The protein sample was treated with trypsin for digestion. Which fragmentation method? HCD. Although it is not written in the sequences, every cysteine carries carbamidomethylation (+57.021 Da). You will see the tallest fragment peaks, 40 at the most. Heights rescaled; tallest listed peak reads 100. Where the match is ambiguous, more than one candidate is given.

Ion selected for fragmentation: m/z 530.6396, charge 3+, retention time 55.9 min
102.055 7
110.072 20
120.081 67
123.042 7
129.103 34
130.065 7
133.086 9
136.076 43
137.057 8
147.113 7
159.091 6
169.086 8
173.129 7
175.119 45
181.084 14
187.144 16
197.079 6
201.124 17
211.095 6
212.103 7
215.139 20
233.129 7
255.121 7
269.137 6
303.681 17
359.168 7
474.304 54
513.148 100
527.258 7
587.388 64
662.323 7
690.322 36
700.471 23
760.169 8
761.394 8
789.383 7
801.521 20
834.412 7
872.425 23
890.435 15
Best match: SDRPAYVTILSLVR, 0.99
Monoisotopic mass: 1588.8937 Da; Error: +2.1 ppm; Matched intensity: 53%; Bonds covered: 8 of 13; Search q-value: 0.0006; Order not shown by the fragments: S1-R3, P4-A5, S11-V13
Peaks accounted for: 136.08 = immonium Y; 173.13 = internal VT-CO; 175.12 = y1; 187.14 = internal TI-CO; 201.12 = internal VT; 215.14 = internal TI; 359.17 = b3; 474.30 = y4; 527.26 = b5; 587.39 = y5; 662.32 = a6; 690.32 = b6; 700.47 = y6; 761.39 = a7; 789.38 = b7; 801.52 = y7; 872.43 = b8-H2O; 890.44 = b8